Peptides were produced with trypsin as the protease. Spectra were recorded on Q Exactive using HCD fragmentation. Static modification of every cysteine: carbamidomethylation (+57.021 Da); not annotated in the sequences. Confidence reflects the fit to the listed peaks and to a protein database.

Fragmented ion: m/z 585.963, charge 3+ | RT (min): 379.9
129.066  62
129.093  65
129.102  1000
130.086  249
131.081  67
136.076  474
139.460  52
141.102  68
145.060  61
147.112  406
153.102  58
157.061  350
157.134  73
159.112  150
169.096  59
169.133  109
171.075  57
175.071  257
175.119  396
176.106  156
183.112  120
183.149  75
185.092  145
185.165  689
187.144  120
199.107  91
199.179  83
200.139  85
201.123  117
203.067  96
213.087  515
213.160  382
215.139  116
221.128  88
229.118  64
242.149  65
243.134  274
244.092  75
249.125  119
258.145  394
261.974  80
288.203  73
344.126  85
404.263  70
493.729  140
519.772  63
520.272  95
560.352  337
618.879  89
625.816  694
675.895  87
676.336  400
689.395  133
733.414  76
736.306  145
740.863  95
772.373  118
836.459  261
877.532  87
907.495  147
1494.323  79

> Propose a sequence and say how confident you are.
SGLFTPDMAFEGVTKR 99%

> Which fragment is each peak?
625.82 y11²⁺; 676.34 y12²⁺; 175.12 y1; 258.15 b3; 560.35 y5; 836.46 y7; 907.50 y8; 689.40 y6; 740.86 y13-H2O²⁺; 344.13 int PDM; 404.26 y3; 519.77 y9²⁺; 145.06 b2

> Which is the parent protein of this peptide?
dynamin GTPase (TRIADDRAFT_53484, B3RPC4, Trichoplax adhaerens), residues 399 to 414.

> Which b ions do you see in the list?
b2 and b3.